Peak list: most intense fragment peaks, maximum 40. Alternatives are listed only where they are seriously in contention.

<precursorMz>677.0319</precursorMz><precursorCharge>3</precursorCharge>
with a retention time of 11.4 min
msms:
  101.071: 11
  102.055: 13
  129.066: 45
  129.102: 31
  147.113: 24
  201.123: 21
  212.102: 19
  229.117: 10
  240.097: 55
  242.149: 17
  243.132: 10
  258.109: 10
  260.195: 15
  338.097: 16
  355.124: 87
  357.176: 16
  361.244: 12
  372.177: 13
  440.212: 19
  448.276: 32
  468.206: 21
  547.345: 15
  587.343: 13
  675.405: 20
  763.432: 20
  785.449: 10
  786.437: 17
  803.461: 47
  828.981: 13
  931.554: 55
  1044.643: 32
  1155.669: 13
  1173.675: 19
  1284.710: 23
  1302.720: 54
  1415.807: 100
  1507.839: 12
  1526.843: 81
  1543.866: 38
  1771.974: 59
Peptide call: EQDLQLEELKQQVSTLK (prob. 0.99)
Bond coverage: 15 of 16
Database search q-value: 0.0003
Measured neutral mass: 2028.074 Da
Order taken from the database: E1-Q2
Peak identities: y1+ = 147.11 | y2+ = 260.20 | y3+ = 361.24 | y4+ = 448.28 | y5+ = 547.35 | y6+ = 675.41 | y7+ = 803.46 | y8+ = 931.55 | y9+ = 1044.64 | y10+ = 1173.68 | y10++ = 587.34 | y11+ = 1302.72 | y12+ = 1415.81 | y13+ = 1543.87 | y14++ = 828.98 | y15+ = 1771.97 | b2+ = 258.11 | y1-H2O+ = 129.10 | y7-H2O+ = 785.45 | y7-NH3+ = 786.44 | y10-H2O+ = 1155.67 | y11-H2O+ = 1284.71 | y13-NH3+ = 1526.84 | y13-H2O++ = 763.43 | b2-H2O+ = 240.10 | b3-H2O+ = 355.12 | b4-H2O+ = 468.21 | a1+ = 102.06 | int DL-CO = 201.12 | int DL = 229.12 | int LQ = 242.15 | int LE = 243.13 | int QDL = 357.18 | int LEE = 372.18 | immonium Q = 101.07

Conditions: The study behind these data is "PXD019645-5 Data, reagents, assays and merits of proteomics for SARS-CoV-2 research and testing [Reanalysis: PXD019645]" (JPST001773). The digesting enzyme was trypsin. Note that the instrument was Orbitrap Fusion Lumos.